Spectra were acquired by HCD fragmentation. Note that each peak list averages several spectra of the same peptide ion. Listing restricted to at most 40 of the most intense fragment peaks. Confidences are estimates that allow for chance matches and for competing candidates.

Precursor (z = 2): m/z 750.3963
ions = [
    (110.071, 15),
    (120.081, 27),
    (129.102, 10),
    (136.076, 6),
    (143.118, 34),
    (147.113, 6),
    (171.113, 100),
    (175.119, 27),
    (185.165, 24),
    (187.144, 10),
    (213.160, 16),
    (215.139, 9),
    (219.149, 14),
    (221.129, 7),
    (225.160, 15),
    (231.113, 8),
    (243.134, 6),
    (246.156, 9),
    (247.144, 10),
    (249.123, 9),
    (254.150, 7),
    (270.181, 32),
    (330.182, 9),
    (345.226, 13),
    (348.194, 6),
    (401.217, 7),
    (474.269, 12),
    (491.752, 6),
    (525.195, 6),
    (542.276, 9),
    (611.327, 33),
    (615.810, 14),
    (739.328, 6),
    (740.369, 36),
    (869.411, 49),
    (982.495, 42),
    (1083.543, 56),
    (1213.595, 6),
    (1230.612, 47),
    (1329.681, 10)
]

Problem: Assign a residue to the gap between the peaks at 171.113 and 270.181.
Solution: The spacing of 99.068 matches valine (V), whose residue mass is 99.068.

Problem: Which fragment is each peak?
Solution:
- 175.119: y1 +R
- 246.156: y2 +A
- 345.226: y3 +V
- 474.269: y4 +E
- 611.327: y5 +H
- 740.369: y6 +E
- 869.411: y7 +E
- 982.495: y8 +L
- 491.752: y8++
- 1083.543: y9 +T
- 542.276: y9++
- 1230.612: y10 +F
- 615.810: y10++
- 1329.681: y11 +V
- 171.113: b2 +VA
- 270.181: b3 +V
- 1213.595: y10-NH3
- 143.118: a2
- 187.144: internal TL-CO
- 215.139: internal TL
- 219.149: internal VF-CO
- 221.129: internal FT-CO
- 231.113: internal FT-H2O
- 243.134: internal LE
- 247.144: internal VF
- 249.123: internal FT
- 330.182: internal VFT-H2O
- 348.194: internal VFT
- 525.195: internal EEHE
- 110.071: immonium H
- 120.081: immonium F

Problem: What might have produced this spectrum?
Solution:
1) VAVFTLEEHEVAR (99%)

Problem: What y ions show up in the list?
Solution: y1, y2, y3, y4, y5, y6, y7, y8, y9, y10 and y11.

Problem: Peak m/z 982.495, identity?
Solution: The peak at m/z 982.495 is the ion y8, which here means the last 8 residues (LEEHEVAR), charge 1+.

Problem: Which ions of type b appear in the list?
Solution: b2 and b3.